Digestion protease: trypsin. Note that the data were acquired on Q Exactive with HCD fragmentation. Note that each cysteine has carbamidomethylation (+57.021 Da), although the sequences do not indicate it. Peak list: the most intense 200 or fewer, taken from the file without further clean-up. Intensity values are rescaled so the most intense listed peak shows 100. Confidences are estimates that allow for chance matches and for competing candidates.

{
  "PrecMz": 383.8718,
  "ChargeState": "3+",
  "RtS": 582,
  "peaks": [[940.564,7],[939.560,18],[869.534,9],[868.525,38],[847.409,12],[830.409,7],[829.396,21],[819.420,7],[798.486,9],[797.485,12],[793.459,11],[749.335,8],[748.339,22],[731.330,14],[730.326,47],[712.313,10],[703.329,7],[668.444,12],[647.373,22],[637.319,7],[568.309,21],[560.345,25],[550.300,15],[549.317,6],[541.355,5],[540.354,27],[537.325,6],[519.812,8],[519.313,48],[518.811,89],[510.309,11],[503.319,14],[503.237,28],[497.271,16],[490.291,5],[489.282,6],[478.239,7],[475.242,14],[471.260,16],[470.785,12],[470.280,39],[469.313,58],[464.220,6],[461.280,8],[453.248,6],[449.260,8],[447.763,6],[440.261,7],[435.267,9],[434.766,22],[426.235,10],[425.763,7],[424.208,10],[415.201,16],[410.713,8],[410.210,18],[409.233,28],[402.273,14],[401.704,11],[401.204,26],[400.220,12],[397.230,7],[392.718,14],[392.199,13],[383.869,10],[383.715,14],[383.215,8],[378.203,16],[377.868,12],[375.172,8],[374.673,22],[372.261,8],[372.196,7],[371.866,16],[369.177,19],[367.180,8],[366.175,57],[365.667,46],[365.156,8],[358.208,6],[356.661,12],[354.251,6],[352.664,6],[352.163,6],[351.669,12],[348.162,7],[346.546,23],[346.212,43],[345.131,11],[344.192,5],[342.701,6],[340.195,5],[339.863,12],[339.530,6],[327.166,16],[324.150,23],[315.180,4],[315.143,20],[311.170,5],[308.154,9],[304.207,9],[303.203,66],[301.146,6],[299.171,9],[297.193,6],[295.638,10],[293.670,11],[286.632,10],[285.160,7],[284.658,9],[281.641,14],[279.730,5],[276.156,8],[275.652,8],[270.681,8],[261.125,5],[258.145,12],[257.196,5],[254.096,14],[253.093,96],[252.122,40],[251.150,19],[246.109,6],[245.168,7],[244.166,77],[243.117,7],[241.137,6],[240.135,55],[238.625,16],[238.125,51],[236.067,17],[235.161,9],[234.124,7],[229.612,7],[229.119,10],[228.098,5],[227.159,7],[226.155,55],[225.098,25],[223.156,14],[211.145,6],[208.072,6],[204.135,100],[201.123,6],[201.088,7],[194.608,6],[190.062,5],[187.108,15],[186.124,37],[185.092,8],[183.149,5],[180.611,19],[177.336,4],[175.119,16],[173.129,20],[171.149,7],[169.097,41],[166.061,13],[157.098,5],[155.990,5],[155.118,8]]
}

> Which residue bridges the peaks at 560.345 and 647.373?
Observed difference: 87.028. Matching residue: serine (S). Residue mass: 87.032.

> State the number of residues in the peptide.
11 residues long.

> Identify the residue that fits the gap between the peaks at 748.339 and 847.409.
The gap is 99.070, which matches valine (V), residue mass 99.068.

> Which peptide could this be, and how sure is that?
DHIHSGTVVGK - very strong

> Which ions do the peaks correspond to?
y2-H2O = 186.124, y2-NH3 = 187.108, y2 = 204.135, a2 = 225.098, int SGT-H2O = 228.098, int GTV-H2O = 240.135, int GTV-H2O 13C = 241.137, b4-H2O 2+ = 243.117, int SGT = 246.109, b4 2+ = 252.122, b2 = 253.093, b2 13C = 254.096, int GTV = 258.145, b5-H2O 2+ = 286.632, b5 2+ = 295.638, y3 = 303.203, y3 13C = 304.207, b6-H2O 2+ = 315.143, b6 2+ = 324.150, b7-H2O 2+ = 365.667, b3 = 366.175, b3 13C = 367.180, b7 2+ = 374.673, b7 2+ 13C = 375.172, precursor-H2O 3+ = 377.868, precursor-H2O 3+ 13C = 378.203, precursor 3+ = 383.869, y8 2+ = 392.718, y4 = 402.273, b8-H2O 2+ = 415.201, b8 2+ = 424.208, y9-H2O 2+ = 440.261, y9 2+ = 449.260, a4 = 475.242, b4 = 503.237, y5 = 503.319, y6 = 560.345, y7 = 647.373, b7-H2O = 730.326, b7-H2O 13C = 731.330, b7 = 748.339, b8-H2O = 829.396, b8 = 847.409

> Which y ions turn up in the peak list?
y2, y3, y4, y5, y6, y7, y8 and y9.